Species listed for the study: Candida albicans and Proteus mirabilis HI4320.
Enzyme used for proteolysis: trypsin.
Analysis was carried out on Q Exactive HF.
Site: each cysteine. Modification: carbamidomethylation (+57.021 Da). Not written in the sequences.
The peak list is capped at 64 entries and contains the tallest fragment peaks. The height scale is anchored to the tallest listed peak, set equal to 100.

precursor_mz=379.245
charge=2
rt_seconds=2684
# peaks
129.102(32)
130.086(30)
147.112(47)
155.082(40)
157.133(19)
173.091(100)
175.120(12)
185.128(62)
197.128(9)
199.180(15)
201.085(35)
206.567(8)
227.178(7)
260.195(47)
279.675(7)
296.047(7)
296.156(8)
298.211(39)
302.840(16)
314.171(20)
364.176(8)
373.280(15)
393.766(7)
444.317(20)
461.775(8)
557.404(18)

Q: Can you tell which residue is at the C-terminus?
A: K (lysine).

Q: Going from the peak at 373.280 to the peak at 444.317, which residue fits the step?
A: A residue mass of 71.037, that of alanine (A), matches the observed gap of 71.037.

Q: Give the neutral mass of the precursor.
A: Applying (m/z − 1.00728) × 2 yields 756.475 Da.

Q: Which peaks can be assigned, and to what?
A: y1-H2O+ 129.102, y1-NH3+ 130.086, y1+ 147.112, int LA-CO 157.133, a2+ 173.091, int LA 185.128, b2+ 201.085, y2+ 260.195, b3-H2O+ 296.156, int LAL 298.211, b3+ 314.171, y3+ 373.280, y4+ 444.317, y5+ 557.404

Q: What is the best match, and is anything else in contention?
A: AELALIK (0.99)

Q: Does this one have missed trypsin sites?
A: No missed cleavages.

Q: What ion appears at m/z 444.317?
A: For m/z 444.317, the assignment is y4+: the last 4 residues (ALIK), charge 1+.

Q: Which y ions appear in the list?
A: y1, y2, y3, y4 and y5.

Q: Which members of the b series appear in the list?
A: b2 and b3.